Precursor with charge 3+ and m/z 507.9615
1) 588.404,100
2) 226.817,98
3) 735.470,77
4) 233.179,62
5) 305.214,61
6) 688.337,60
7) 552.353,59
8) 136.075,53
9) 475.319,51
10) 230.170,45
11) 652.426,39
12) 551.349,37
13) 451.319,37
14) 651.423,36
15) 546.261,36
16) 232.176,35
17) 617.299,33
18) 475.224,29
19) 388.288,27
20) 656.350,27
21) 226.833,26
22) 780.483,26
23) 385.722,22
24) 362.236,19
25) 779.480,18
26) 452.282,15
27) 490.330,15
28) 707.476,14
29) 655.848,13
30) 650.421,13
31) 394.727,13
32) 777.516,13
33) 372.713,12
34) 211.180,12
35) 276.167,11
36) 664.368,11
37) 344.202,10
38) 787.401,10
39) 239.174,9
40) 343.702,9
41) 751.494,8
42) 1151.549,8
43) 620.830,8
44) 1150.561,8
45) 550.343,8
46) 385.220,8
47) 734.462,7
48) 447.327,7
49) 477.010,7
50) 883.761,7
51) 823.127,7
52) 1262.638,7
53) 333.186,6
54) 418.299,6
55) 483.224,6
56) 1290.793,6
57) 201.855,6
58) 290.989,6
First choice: (+304.21)-GILFVAAAGNER (confident)
Modified residues: a TMTpro tag on the N-terminus
Formula: C62[13C]7H113N17[15N]2O19
Monoisotopic mass: 1520.8636 Da
Protein match: Serine protease/subtilase (Bd1283, Q6MNH2)
Stretches of unproven order: G9-R12
Annotated peaks: 475.224 y4 | 546.261 y5 | 617.299 y6 | 688.337 y7 | 787.401 y8 | 362.236 b1 | 475.319 b2 | 588.404 b3 | 735.470 b4 | 447.327 a2 | 707.476 a4 | 305.214 cleaved tag

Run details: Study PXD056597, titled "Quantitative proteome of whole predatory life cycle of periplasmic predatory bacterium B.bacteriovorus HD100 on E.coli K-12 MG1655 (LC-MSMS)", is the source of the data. The origin of the sample is Bdellovibrio bacteriovorus HD100. The sample: strain: HD100 and K-12 MG1655; material: cell pellet; genotype: wild type; medium: Ca/HEPES buffer. Digestion: trypsin. Recorded on Orbitrap Fusion Lumos.